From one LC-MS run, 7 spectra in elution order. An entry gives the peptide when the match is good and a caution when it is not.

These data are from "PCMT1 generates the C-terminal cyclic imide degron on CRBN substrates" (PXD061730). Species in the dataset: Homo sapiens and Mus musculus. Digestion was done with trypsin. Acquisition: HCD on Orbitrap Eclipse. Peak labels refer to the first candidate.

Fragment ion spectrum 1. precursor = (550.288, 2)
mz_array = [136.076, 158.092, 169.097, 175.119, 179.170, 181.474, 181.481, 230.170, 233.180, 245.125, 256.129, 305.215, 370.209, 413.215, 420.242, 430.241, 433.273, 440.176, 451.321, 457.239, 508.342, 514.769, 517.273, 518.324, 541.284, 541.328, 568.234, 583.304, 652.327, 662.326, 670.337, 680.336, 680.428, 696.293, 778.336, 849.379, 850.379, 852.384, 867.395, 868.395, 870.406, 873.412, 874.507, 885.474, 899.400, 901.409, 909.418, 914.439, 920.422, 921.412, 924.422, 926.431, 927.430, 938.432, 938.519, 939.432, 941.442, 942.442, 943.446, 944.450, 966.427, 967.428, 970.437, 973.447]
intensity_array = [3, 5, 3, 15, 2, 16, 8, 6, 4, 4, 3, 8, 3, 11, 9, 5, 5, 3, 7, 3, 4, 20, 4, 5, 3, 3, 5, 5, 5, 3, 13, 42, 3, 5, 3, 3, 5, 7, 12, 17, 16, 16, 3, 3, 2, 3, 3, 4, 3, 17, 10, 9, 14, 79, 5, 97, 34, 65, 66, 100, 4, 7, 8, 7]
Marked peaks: [(680.336, "y6"), (175.119, "y1"), (670.337, "b3"), (413.215, "y4-NH3"), (420.242, "b1"), (305.215, "intact tag"), (158.092, "y1-NH3"), (430.241, "y4"), (583.304, "b2"), (652.327, "b3-H2O"), (517.273, "y5"), (245.125, "y2-NH3"), (136.076, "Y immonium"), (541.284, "prec-H2O++"), (662.326, "y6-H2O")]
Proposed sequence: [TMTpro]-DYSPASR
Posterior probability: 0.90
Formula: C41[13C]7H75N11[15N]2O16
Bonds covered: 4 of 6
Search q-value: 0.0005
Protein match: Ankyrin repeat and IBR domain-containing protein 1 (Ankib1, Q6ZPS6)

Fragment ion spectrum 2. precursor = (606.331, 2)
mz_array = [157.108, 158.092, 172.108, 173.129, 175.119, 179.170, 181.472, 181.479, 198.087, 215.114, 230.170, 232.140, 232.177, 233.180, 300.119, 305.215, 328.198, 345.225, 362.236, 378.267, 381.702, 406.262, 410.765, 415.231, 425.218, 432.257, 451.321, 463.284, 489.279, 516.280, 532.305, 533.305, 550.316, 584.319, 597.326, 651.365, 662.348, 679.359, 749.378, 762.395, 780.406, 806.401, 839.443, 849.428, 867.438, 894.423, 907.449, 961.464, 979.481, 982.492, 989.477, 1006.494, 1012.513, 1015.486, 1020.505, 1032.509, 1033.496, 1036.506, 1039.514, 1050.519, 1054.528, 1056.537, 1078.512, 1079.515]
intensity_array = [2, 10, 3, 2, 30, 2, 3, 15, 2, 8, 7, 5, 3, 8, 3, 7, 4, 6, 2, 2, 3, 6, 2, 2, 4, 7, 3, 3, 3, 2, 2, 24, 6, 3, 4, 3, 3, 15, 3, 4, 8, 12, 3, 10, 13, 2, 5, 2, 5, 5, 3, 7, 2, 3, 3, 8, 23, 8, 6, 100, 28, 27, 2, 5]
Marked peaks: [(175.119, "y1"), (533.305, "y5"), (679.359, "b4"), (867.438, "b6"), (806.401, "y8"), (158.092, "y1-NH3"), (849.428, "b6-H2O"), (780.406, "b5"), (215.114, "y2-NH3"), (305.215, "intact tag"), (432.257, "y4"), (550.316, "b3"), (345.225, "y3"), (406.262, "b1"), (232.140, "y2"), (762.395, "b5-H2O"), (597.326, "prec-H2O++"), (328.198, "y3-NH3"), (749.378, "y7"), (463.284, "b2"), (662.348, "y6"), (651.365, "a4"), (839.443, "a6"), (415.231, "y4-NH3"), (532.305, "b3-H2O"), (516.280, "y5-NH3"), (378.267, "a1"), (157.108, "y1-H2O")]
Proposed sequence: [TMTpro]-TGSETSLGR
Posterior probability: 0.99
Formula: C43[13C]7H87N13[15N]2O19
Bonds covered: 8 of 8
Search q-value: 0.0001
Protein match: Mitochondrial fission factor (Mff, A0A1S6GWG0)

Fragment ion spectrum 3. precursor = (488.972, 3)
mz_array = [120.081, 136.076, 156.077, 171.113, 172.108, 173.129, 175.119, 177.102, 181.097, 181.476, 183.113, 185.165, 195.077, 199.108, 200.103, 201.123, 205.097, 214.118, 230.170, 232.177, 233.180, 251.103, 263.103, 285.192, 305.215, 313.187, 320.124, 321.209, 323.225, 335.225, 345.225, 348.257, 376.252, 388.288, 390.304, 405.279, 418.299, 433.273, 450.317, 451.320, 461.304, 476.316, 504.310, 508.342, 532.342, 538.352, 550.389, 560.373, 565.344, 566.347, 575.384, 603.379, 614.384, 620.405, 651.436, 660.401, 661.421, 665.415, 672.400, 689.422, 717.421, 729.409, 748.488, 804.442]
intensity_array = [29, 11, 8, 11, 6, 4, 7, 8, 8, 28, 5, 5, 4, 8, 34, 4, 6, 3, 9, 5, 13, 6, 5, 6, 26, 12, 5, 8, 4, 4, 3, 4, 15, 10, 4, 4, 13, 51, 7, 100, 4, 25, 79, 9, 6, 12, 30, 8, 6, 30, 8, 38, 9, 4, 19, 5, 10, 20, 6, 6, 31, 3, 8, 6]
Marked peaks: [(451.320, "y1"), (504.310, "b3"), (433.273, "b2"), (603.379, "b4"), (717.421, "b5"), (550.389, "y2"), (305.215, "intact tag"), (476.316, "a3"), (651.436, "y3"), (376.252, "b1"), (171.113, "internal AV"), (181.097, "internal PT-H2O"), (199.108, "internal PT"), (575.384, "a4"), (748.488, "y4"), (183.113, "internal TV-H2O"), (348.257, "a1"), (405.279, "a2"), (173.129, "internal TV-CO"), (201.123, "internal TV"), (214.118, "internal VN")]
Proposed sequence: [TMTpro]-AGAVNPTVK[TMTpro]
Posterior probability: 0.99
Formula: C53[13C]14H115N13[15N]4O18
Bonds covered: 8 of 8
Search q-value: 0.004

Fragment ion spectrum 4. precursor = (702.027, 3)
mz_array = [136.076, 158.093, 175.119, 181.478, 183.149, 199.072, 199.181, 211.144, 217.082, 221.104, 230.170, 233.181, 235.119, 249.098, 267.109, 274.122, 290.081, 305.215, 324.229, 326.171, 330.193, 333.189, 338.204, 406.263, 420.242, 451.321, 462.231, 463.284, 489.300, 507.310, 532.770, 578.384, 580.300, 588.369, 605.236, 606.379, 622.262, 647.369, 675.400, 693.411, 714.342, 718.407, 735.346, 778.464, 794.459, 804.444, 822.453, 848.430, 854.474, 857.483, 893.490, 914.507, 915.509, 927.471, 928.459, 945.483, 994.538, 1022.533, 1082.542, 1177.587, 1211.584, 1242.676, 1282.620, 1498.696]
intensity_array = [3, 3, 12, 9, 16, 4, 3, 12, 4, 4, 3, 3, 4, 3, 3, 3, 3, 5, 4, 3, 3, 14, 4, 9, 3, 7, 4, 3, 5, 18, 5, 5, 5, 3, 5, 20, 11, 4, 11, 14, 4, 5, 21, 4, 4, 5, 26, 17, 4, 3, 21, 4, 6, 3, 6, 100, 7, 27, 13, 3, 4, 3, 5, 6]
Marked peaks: [(945.483, "y8"), (1022.533, "b7"), (822.453, "b5"), (893.490, "b6"), (735.346, "y6"), (606.379, "b3"), (507.310, "b2"), (848.430, "y7"), (183.149, "internal PL-CO"), (333.189, "y3"), (693.411, "b4"), (1082.542, "y9"), (211.144, "internal PL"), (175.119, "y1"), (622.262, "y5"), (675.400, "b4-H2O"), (406.263, "b1"), (994.538, "a7"), (928.459, "y8-NH3"), (1498.696, "y13"), (578.384, "a3"), (605.236, "y5-NH3"), (804.444, "b5-H2O"), (305.215, "intact tag"), (580.300, "b8++"), (489.300, "b2-H2O"), (1282.620, "y11"), (532.770, "y9-H2O++"), (217.082, "internal SE"), (199.072, "internal SE-H2O"), (1211.584, "y10"), (794.459, "a5"), (462.231, "y4"), (324.229, "internal PLL"), (235.119, "internal HP"), (158.093, "y1-NH3"), (267.109, "internal EH"), (290.081, "internal C[Carbamidomethyl]E"), (927.471, "y8-H2O"), (249.098, "internal EH-H2O"), (588.369, "b3-H2O"), (274.122, "internal LC[Carbamidomethyl]")]
Proposed sequence: [TMTpro]-TTVSEAEHPLLC[Carbamidomethyl]EGTR
Posterior probability: 0.99
Formula: C82[13C]7H147N23[15N]2O31S
Bonds covered: 14 of 15
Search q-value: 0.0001

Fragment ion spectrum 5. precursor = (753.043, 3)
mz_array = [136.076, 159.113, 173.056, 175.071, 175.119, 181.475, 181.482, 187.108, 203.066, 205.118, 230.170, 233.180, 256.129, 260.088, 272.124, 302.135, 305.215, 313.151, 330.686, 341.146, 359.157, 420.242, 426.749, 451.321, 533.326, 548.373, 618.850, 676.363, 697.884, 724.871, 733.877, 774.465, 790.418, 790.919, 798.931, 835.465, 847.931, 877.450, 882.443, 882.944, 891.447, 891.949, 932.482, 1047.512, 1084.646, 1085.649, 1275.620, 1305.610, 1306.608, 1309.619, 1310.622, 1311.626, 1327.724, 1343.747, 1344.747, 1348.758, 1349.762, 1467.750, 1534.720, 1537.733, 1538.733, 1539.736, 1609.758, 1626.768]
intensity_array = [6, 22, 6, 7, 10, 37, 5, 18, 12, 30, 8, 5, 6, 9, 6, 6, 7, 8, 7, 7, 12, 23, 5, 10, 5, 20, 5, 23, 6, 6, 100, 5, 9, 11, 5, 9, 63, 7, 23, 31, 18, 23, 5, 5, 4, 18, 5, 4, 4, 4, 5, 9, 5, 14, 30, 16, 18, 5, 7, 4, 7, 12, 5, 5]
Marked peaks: [(733.877, "b10++"), (847.931, "b12++"), (882.944, "b13-H2O++ M+1"), (205.118, "y2"), (676.363, "b9++"), (882.443, "b13-H2O++"), (891.949, "b13++ M+1"), (420.242, "b1"), (891.447, "b13++"), (187.108, "y2-H2O"), (203.066, "internal SD"), (359.157, "y4-H2O"), (790.919, "b11++ M+1"), (260.088, "internal GDS"), (790.418, "b11++"), (835.465, "b4-NH3"), (305.215, "intact tag"), (175.071, "internal SS"), (724.871, "b10-H2O++"), (136.076, "Y immonium"), (302.135, "y3-H2O"), (173.056, "internal GD"), (272.124, "internal VGD"), (426.749, "b4++"), (533.326, "b2"), (618.850, "b8++")]
Proposed sequence: [TMTpro]-DLYRPLSSDDLDSVGDSV
Posterior probability: 0.99
Formula: C90[13C]7H154N22[15N]2O37
Bonds covered: 10 of 17
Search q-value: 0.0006
Protein match: Isoform 2 of Serine/threonine-protein kinase DCLK1 (Dclk1, Q9JLM8-2)

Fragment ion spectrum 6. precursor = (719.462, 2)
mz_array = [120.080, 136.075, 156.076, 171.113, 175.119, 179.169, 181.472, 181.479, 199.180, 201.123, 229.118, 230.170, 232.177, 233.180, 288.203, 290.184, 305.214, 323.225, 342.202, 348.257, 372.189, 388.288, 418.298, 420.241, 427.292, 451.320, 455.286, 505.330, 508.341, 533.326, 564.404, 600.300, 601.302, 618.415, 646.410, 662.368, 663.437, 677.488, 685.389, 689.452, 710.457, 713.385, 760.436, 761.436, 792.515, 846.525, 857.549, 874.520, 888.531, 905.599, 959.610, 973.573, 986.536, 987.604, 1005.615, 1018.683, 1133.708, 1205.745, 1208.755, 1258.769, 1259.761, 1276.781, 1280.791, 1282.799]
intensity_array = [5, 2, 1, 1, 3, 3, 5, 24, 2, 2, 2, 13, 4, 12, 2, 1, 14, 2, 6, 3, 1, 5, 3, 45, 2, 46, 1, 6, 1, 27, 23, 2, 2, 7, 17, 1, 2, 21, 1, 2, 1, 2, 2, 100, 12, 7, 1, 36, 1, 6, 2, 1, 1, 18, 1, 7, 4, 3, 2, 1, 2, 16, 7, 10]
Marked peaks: [(761.436, "b4"), (451.320, "y1"), (420.241, "b1"), (874.520, "b5"), (533.326, "b2"), (564.404, "y2"), (677.488, "y3"), (987.604, "b6"), (646.410, "b3"), (305.214, "intact tag"), (792.515, "y4"), (846.525, "a5"), (618.415, "a3"), (1018.683, "y6"), (905.599, "y5"), (342.202, "internal LLD"), (505.330, "a2"), (229.118, "internal LD"), (201.123, "internal LD-CO"), (959.610, "a6"), (455.286, "internal LLDL"), (710.457, "prec-H2O++")]
Proposed sequence: [TMTpro]-DLLDLIK[TMTpro]
Posterior probability: 0.60
Not ruled out: [TMTpro]-DIIDIIK[TMTpro] (0.10); [TMTpro]-DLLDIIK[TMTpro] (0.10); [TMTpro]-DILDLLK[TMTpro] (0.10)
The sequence fits with Ile and with Leu.

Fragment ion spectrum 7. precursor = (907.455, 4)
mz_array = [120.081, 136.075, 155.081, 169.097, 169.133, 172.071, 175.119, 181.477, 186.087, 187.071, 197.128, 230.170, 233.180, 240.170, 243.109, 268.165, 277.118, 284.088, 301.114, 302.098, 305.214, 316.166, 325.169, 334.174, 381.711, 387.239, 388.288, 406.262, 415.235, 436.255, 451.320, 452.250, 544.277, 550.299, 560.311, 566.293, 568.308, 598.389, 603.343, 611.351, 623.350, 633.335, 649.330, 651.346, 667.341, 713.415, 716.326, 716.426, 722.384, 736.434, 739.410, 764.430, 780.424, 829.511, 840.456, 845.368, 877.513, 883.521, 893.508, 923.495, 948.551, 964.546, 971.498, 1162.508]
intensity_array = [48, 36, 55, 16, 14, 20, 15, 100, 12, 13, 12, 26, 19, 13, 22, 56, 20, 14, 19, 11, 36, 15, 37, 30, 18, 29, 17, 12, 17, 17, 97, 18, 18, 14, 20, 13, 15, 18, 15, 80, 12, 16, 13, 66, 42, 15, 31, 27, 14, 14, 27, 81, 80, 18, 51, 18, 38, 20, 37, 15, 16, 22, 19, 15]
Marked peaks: [(451.320, "y1"), (780.424, "b4"), (611.351, "y2"), (268.165, "internal PGL"), (840.456, "y4"), (120.081, "F immonium"), (667.341, "b3"), (893.508, "b5"), (305.214, "intact tag"), (136.075, "Y immonium"), (739.410, "y3"), (716.426, "b4-CH4SO"), (964.546, "b6"), (243.109, "internal ANG"), (301.114, "internal NGE"), (971.498, "y5"), (829.511, "b5-CH4SO"), (452.250, "b1"), (544.277, "internal PGLFE"), (415.235, "internal PGLF"), (603.343, "b3-CH4SO"), (284.088, "internal EGD-H2O"), (722.384, "y3-NH3"), (649.330, "b3-H2O"), (566.293, "b2"), (302.098, "internal EGD")]
Proposed sequence: [TMTpro]-M[Oxidation]NTLLANGEVPGLFEGDEYATLMTQC[Carbamidomethyl]K[TMTpro]
Posterior probability: 0.85
Not ruled out: anything else (0.15)
Formula: C145[13C]14H254N34[15N]4O51S3
Bonds covered: 11 of 26
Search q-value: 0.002